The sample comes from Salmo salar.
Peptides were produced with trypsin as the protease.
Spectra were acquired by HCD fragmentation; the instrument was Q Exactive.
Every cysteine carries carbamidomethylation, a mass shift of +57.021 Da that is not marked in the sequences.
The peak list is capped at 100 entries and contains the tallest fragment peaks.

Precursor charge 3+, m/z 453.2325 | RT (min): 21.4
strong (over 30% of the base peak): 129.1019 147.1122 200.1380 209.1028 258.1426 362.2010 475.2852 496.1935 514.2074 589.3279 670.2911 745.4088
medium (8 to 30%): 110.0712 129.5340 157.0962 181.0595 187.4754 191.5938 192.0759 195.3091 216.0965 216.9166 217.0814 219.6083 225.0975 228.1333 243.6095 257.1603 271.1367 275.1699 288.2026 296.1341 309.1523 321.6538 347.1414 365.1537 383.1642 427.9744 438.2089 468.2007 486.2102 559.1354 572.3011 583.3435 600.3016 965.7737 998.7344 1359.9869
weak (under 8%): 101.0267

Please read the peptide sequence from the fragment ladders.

From precursor m/z 453.2325 and charge 3+, the neutral mass comes to 1356.676 Da.

Starting from water plus a proton (19.018), the y series reads from the C-terminus:
y1 147.1122: +128.0944 = K
y2 275.1699: +128.0577 = Q
y3 362.2010: +87.0311 = S
y4 475.2852: +113.0842 = L/I
y5 589.3279: +114.0427 = N
y7 745.4088: +156.0809 = a gap consistent with G + V
Last y ion to whole peptide (MH+): 612.27 = unidentified residues

In the b series, reading runs from the N-terminus and begins at a proton (1.007):
b2 209.1028: +208.0955 = a gap consistent with A + H
b3 296.1341: +87.0313 = S
b4 383.1642: +87.0301 = S
b5 514.2074: +131.0432 = M
b? 670.2911: +156.0837 = a gap consistent with R, or G + V

Joining the ladders at b 514.2074 and y 745.4088: 99.07 = V
Joining the ladders at b 670.2911 and y 745.4088: 57.01 = G
Joining the ladders at b 670.2911 and y 589.3279: 99.07 = V

These steps get as far as (208.0955 Da)SSMVGVNLSQK, leaving the gaps open. Leu and Ile weigh the same, so both are written L.

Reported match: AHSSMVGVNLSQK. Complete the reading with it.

The gap of 208.0955 is AH, calculated 208.096.
Total: 1356.682 Da calculated, 1356.676 Da from the precursor.

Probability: 99%
Annotation: {"y1": 147.11, "y2": 275.17, "y3": 362.20, "y4": 475.29, "y5": 589.33, "y7": 745.41, "b2": 209.10, "b3": 296.13, "b4": 383.16, "b5": 514.21, "b7": 670.29, "y1-H2O": 129.10, "y2-H2O": 257.16, "y2-NH3": 258.14, "y5-NH3": 572.30, "b4-H2O": 365.15, "b5-H2O": 496.19, "a5": 486.21, "internal VG": 157.10, "internal NL-CO": 200.14, "internal SQ": 216.10, "internal HS": 225.10, "internal NL": 228.13, "internal GVN": 271.14, "imm. H": 110.07}